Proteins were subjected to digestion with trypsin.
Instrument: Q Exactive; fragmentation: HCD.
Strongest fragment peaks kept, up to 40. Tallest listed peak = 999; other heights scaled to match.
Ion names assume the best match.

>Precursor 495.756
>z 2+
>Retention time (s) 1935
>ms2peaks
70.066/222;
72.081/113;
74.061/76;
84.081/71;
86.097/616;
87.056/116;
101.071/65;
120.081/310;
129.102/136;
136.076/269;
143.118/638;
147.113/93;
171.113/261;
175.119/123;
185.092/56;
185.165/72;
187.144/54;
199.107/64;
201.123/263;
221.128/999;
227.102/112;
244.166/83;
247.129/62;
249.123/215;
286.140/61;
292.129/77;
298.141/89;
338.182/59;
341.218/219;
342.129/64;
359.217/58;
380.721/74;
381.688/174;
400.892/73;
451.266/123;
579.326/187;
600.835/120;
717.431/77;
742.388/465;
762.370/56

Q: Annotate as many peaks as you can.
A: 175.119 -> y(1)+; 338.182 -> y(2)+; 451.266 -> y(3)+; 579.326 -> y(4)+; 742.388 -> y(5)+; 249.123 -> b(2)+; 74.061 -> a(1)+; 221.128 -> a(2)+; 292.129 -> int. YQ; 86.097 -> immonium L/I; 101.071 -> immonium Q; 120.081 -> immonium F; 136.076 -> immonium Y

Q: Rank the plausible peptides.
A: TFYQIYR
Confidence: 0.99

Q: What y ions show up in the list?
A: y1, y2, y3, y4 and y5.